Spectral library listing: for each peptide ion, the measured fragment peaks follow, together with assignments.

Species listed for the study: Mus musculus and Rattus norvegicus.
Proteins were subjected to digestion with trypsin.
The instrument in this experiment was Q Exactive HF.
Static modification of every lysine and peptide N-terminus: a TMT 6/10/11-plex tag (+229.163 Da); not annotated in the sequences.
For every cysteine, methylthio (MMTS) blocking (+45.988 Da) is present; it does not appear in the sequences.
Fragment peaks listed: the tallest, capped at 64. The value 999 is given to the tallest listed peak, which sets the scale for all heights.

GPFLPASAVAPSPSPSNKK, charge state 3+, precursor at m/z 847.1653
(230.169, 999)(tag ion) (644.393, 619)(b4) (531.311, 310)(b3) (344.211, 266) (503.316, 256)(a3) (1399.824, 216)(y9) (616.398, 213)(a4) (700.416, 203)(y9 2+)
(556.361, 187) (238.117, 178)(int(PAS-H2O)) (287.190, 164)(b1) (415.283, 162) (443.279, 159) (608.372, 158)(y7 2+) (736.434, 156) (1138.515, 143)
(970.552, 129)(b8) (841.103, 81) (1141.656, 81)(b10 isotope) (256.127, 79)(int(PAS)) (815.931, 78) (376.273, 76)(y1) (476.773, 73) (1140.645, 72)(b10)
(658.386, 67) (1215.739, 66)(y7) (841.492, 65)(parent-NH3 3+) (735.934, 65)(y10 2+) (136.075, 60) (835.105, 58) (831.448, 55) (185.091, 54)
(309.154, 53) (516.836, 53)(y5 2+ isotope) (516.330, 52)(y5 2+) (316.217, 51) (176.158, 50) (406.743, 49) (175.118, 46) (186.151, 46)
(212.101, 44) (188.159, 44) (234.404, 41) (230.149, 39) (173.148, 38) (169.095, 38) (120.080, 31)(imm(F))
Reliability: 99%

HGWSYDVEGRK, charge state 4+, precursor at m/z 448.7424
(230.169, 999)(tag ion) (591.816, 852)(y8 2+) (159.091, 821)(imm(W)) (136.075, 580)(imm(Y)) (170.120, 456) (466.768, 422)(y6 2+) (424.247, 420)(b2) (409.256, 417)(y5 2+)
(149.022, 361) (548.300, 343)(y7 2+) (376.273, 337)(y1) (367.227, 314)(b1) (184.117, 282)(b1 2+) (223.106, 276)(int(SY-CO)) (291.669, 252) (110.071, 217)(imm(H))
(295.202, 201)(y3 2+) (132.080, 192) (339.232, 179)(a1) (305.666, 148)(b3 2+) (282.664, 146) (362.024, 138) (175.118, 128) (366.127, 118)(int(SYD))
(187.107, 114)(int(DV-CO)) (173.149, 103) (361.024, 100) (572.367, 95)(y3-NH3) (697.357, 95)(b4) (598.363, 94) (187.086, 90) (176.158, 83)
(158.091, 76) (170.059, 76) (550.292, 76) (359.722, 73)(y4 2+) (186.152, 71) (481.270, 50) (142.085, 50) (360.025, 49)
(251.101, 48)(int(SY)) (216.112, 46) (582.811, 46)(y8-H2O 2+) (188.159, 43) (349.182, 43)(b4 2+) (232.139, 42) (548.964, 42) (460.248, 42)
(591.315, 40) (215.101, 39)(int(DV)) (568.300, 39) (610.327, 36)(b3) (679.345, 36)(b4-H2O) (340.176, 34)(b4-H2O 2+) (433.294, 34) (488.228, 33)(b6 2+)
(178.085, 32) (1263.605, 32) (115.086, 32) (119.049, 31) (120.080, 31) (201.122, 30) (721.411, 30) (396.253, 30)(a2)
Reliability: 99%

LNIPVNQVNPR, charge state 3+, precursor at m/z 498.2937
(457.294, 999)(b2) (570.378, 816)(b3) (230.169, 490)(tag ion) (727.380, 489)(y6) (542.383, 382)(a3) (343.252, 346)(b1) (485.280, 180)(y4) (315.257, 178)(a1)
(255.144, 166)(y2-NH3) (175.118, 164)(y1) (386.212, 159)(y3) (169.132, 145)(int(PV-CO)) (429.300, 137)(a2) (272.170, 130)(y2) (613.339, 127)(y5) (376.273, 122)
(710.356, 116)(y6-NH3) (766.501, 93)(b5) (826.451, 92)(y7) (433.296, 86) (120.080, 78) (243.107, 76)(int(NQ)) (369.186, 72)(y3-NH3) (226.080, 72)
(132.076, 64) (334.218, 57) (158.092, 55)(y1-NH3) (738.345, 53) (110.071, 52) (923.503, 50)(y8) (140.081, 49) (197.127, 44)(int(PV))
(311.169, 41)(int(PVN)) (115.086, 26) (532.362, 26) (413.306, 26) (412.272, 25) (633.409, 25) (906.472, 25)(y8-NH3) (188.158, 25)
(213.085, 25) (280.127, 24) (607.849, 24) (136.075, 24) (176.159, 22) (489.357, 22) (809.422, 22)(y7-NH3) (183.112, 21)
(325.148, 21) (569.375, 21) (328.694, 21) (738.506, 20)(a5) (212.138, 19) (838.421, 19) (209.054, 19) (112.086, 19)(imm(R-NH3))
(115.050, 19) (352.160, 18) (195.075, 18) (693.330, 18) (308.122, 18) (298.169, 17) (116.070, 17) (200.139, 16)
Reliability: 99%

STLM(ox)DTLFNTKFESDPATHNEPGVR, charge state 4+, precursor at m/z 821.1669
(230.169, 999)(tag ion) (539.272, 881)(y10 2+) (788.955, 656) (428.259, 585)(y4) (1071.057, 552) (110.071, 493)(imm(H)) (805.664, 453)(parent-CH4SO 4+ 2nd isotope) (1103.055, 410)(b15 2+)
(671.342, 359)(y6) (531.329, 325)(b3) (120.080, 296)(imm(F)) (805.409, 269)(parent-CH4SO 4+ isotope) (418.247, 266)(b2) (175.118, 239)(y1) (808.398, 238)(y7) (530.268, 184)(y10-H2O 2+)
(812.440, 167) (729.394, 163)(b5-CH4SO) (455.226, 160)(y8 2+) (805.165, 148)(parent-CH4SO 4+) (317.200, 146)(b1) (411.231, 139)(y4-NH3) (1077.538, 138)(y10) (793.392, 137)(b5)
(789.970, 113) (1138.570, 111) (404.704, 74)(y7 2+) (155.080, 68)(int(PG)) (503.337, 68)(a3) (273.211, 66) (1007.515, 66)(b7) (169.096, 65)(int(PA))
(894.438, 64)(b6) (390.252, 63)(a2) (799.470, 62) (831.446, 60) (659.398, 60) (909.119, 59)(b20 3+) (816.914, 58)(parent-NH3 4+) (931.470, 58)
(557.302, 58)(y5) (1096.042, 58) (438.717, 57) (1034.509, 56) (1094.554, 55)(parent 3+) (943.530, 55)(b7-CH4SO) (424.720, 54) (830.441, 53)(b6-CH4SO)
(363.138, 52) (1064.530, 51)(y17 2+) (199.070, 50) (415.279, 49) (254.148, 49)(int(PGV)) (343.252, 48) (376.273, 47) (488.809, 43)
(115.086, 42) (545.351, 41) (136.075, 41) (141.101, 39)(int(PA-CO)) (289.205, 38)(a1) (215.138, 37)(int(TL)) (314.180, 36)(y3-NH3) (226.153, 36)
Reliability: 99%